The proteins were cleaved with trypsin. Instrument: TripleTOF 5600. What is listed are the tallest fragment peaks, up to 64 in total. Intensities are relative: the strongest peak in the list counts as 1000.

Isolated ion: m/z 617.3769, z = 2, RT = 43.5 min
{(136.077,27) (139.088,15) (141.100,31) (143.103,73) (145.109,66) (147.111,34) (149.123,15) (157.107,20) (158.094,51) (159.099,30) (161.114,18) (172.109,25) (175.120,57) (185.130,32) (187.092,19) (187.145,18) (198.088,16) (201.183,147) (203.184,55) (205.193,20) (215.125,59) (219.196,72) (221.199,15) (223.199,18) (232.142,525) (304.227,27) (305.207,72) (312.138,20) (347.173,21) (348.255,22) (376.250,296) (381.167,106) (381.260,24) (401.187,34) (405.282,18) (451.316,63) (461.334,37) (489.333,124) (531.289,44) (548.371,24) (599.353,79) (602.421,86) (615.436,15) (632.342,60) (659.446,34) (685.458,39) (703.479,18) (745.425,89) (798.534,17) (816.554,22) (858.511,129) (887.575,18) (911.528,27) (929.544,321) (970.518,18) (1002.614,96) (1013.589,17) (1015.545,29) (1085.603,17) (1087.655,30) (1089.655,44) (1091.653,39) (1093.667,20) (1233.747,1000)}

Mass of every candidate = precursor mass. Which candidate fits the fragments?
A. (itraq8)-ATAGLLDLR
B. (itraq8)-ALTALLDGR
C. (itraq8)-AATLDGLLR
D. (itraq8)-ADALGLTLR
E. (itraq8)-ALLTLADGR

(itraq8)-ALLTLADGR, choice E. How many b and y ions match? 3 for A, 9 for B, 3 for C, 3 for D and 14 for E.

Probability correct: 0.99
Ion assignments: {"y1-NH3": 158.094, "y1": 175.120, "y2": 232.142, "y3": 347.173, "a1": 348.255, "b1": 376.250, "y4-NH3": 401.187, "a2": 461.334, "b2": 489.333, "y5": 531.289, "b3": 602.421, "y6": 632.342, "b4-H2O": 685.458, "b4": 703.479, "y7": 745.425, "b5-H2O": 798.534, "b5": 816.554, "y8": 858.511, "b6": 887.575, "b7": 1002.614, "precursor": 1233.747}